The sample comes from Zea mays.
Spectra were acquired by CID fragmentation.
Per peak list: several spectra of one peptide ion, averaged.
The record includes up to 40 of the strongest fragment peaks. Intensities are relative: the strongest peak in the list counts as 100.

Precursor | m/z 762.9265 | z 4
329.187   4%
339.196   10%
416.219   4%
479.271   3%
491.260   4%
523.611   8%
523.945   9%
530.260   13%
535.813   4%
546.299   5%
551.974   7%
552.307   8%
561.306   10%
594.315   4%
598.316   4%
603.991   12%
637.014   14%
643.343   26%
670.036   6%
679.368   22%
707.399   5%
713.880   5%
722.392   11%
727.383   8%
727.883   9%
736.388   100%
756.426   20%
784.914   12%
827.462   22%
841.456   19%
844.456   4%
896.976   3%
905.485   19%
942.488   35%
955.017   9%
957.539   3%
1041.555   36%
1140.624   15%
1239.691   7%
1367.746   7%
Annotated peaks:
m/z 329.187: y3
m/z 339.196: int PIQ
m/z 416.219: y4
m/z 479.271: b8^2+
m/z 491.260: b13^3+
m/z 523.611: b14^3+
m/z 523.945: b14^3+ iso1
m/z 530.260: y5
m/z 535.813: b9^2+
m/z 561.306: b15^3+
m/z 594.315: b5
m/z 603.991: b16^3+
m/z 637.014: b17^3+
m/z 643.343: y6
m/z 670.036: b18^3+
m/z 679.368: b12^2+
m/z 707.399: b6
m/z 727.383: b13-H2O^2+
m/z 727.883: b13-H2O^2+ iso1
m/z 736.388: b13^2+
m/z 756.426: y7
m/z 784.914: b14^2+
m/z 827.462: y8
m/z 841.456: b15^2+
m/z 844.456: b7
m/z 896.976: b16-NH3^2+
m/z 905.485: b16^2+
m/z 942.488: y9
m/z 955.017: b17^2+
m/z 957.539: b8
m/z 1041.555: y10
m/z 1140.624: y11
m/z 1239.691: y12
m/z 1367.746: y13
Peptide: HTLEIIHLLTDANPIQVVVDAIINSGPR
Reliability: almost certain
Formula: C136H226N38O41; Calculated mass: 3047.6768 Da; Backbone bonds with an ion: 19 of 27; Order not fixed by the main ion series: H1-I5, T10-A12, G26-R28